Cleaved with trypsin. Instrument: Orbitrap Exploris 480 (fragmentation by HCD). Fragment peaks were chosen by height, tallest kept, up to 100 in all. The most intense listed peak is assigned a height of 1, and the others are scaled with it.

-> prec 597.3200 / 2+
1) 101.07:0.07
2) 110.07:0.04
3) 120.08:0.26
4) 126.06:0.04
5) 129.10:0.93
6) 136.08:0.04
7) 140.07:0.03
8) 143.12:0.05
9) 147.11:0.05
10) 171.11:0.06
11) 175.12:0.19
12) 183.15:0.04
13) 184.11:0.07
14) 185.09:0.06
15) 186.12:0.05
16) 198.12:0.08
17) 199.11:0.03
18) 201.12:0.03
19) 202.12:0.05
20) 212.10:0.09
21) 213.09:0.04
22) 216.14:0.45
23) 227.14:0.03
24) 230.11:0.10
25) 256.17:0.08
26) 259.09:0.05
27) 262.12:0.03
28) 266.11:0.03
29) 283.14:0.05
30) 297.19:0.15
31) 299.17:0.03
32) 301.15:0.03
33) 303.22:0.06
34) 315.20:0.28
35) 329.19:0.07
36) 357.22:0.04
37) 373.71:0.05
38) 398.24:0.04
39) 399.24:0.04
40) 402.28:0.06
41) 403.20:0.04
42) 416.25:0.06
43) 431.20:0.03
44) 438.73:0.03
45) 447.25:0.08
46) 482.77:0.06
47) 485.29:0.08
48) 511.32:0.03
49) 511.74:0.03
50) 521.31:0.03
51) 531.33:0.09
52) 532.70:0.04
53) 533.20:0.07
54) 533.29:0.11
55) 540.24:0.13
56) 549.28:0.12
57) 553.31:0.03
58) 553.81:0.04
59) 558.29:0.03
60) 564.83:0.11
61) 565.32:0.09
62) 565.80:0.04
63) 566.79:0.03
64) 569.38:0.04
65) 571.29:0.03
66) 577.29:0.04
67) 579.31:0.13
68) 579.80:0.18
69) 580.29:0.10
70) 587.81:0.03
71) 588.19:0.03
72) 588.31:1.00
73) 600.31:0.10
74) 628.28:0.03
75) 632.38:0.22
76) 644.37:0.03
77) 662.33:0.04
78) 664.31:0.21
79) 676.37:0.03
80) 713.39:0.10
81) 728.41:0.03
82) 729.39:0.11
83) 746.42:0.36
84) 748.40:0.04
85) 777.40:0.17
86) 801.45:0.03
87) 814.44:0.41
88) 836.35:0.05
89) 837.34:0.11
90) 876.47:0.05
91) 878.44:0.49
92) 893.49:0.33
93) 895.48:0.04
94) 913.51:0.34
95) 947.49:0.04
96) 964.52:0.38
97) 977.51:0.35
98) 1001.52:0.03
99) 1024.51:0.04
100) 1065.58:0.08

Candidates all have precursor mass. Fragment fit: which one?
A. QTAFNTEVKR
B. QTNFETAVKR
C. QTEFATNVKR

A
Tally of matched b and y ions: 15 for A, 8 for B and 8 for C.

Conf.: 99%
Marked peaks:
* 101.07 = a1+
* 120.08 = imm F
* 175.12 = y1+
* 202.12 = a2+
* 212.10 = b2-H2O+
* 213.09 = b2-NH3+
* 230.11 = b2+
* 283.14 = b3-H2O+
* 301.15 = b3+
* 303.22 = y2+
* 357.22 = internal EVK
* 373.71 = y6++
* 402.28 = y3+
* 431.20 = b4-NH3+
* 438.73 = y7-NH3++
* 447.25 = y7++
* 482.77 = y8++
* 531.33 = y4+
* 533.29 = y9++
* 588.31 = parent-H2O++
* 632.38 = y5+
* 728.41 = y6-H2O+
* 729.39 = y6-NH3+
* 746.42 = y6+
* 876.47 = y7-NH3+
* 893.49 = y7+
* 947.49 = y8-NH3+
* 964.52 = y8+
* 1001.52 = b9-H2O+
* 1065.58 = y9+
Probable co-eluting peptide: SKVTIDQVM[Oxidation]R [z=2] - b2+ 216.14, b3+ 315.20, b4+ 416.25, y4+ 549.28, b6+ 644.37, y5+ 664.31, y6+ 777.40, y7+ 878.44, y8+ 977.51